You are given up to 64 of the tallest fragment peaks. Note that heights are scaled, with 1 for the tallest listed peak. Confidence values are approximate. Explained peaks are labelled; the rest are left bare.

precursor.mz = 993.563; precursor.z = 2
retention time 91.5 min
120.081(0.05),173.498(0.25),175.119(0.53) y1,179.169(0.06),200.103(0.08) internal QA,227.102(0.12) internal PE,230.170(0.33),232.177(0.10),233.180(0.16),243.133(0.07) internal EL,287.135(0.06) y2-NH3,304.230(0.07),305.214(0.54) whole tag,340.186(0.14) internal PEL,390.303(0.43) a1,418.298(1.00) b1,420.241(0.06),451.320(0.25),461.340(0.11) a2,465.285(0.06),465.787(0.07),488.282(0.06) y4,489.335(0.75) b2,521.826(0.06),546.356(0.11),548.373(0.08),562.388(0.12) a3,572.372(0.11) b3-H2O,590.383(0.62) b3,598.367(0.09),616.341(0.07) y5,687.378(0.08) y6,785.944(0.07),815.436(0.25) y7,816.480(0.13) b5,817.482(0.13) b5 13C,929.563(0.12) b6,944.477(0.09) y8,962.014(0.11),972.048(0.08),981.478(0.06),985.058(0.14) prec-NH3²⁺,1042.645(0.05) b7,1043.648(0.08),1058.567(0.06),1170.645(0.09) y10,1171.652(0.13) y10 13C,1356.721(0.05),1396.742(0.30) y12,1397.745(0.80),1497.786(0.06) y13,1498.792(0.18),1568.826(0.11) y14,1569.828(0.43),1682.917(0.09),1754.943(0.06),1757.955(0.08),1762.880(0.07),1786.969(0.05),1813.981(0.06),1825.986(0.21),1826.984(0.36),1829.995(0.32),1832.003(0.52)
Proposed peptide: (tmtpro)-LATPELLEQAQALER
Probability: 99%
Alternative assignments: -
Mods: a TMTpro tag on the N-terminus; Chemical formula: C81[13C]7H149N21[15N]2O28; Theoretical neutral mass: 1985.1118 Da; Bond coverage: 11 of 14; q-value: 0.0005

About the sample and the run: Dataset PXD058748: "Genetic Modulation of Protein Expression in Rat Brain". This sample is of Rattus norvegicus origin. Recorded for this sample: material: whole brain. Proteins were digested with trypsin. The spectra come from Orbitrap Fusion, and fragmentation was by HCD.